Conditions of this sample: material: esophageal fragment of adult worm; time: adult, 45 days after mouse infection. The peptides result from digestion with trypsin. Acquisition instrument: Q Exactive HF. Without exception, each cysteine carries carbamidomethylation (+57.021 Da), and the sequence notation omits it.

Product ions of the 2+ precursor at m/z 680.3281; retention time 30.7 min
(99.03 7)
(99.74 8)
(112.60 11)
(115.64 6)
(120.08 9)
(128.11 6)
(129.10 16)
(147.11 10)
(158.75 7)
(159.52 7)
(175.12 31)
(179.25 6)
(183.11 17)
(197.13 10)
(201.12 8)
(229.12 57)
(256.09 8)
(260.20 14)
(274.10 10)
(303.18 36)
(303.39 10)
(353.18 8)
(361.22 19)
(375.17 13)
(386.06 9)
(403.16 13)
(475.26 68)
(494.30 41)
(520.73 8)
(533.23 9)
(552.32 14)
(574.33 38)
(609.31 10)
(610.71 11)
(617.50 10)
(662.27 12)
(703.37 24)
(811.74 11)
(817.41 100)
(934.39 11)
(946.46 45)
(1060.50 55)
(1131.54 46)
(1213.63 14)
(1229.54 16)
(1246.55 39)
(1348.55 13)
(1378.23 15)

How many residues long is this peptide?
12 amino acid residues.

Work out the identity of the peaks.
{"y1 +R": 175.12, "y3 +SV": 361.22, "y4 +N": 475.26, "y5 +V": 574.33, "y6 +E": 703.37, "y7 +N": 817.41, "y8 +E": 946.46, "y9 +N": 1060.50, "y10 +A": 1131.54, "y11 +D": 1246.55, "b2 +ID": 229.12, "y11-NH3": 1229.54, "a2": 201.12}

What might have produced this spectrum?
IDANENEVNSVR 99%

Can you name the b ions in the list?
b2.

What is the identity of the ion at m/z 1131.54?
Ion y10 is the peak at m/z 1131.54: the last 10 residues (ANENEVNSVR), charge 1+.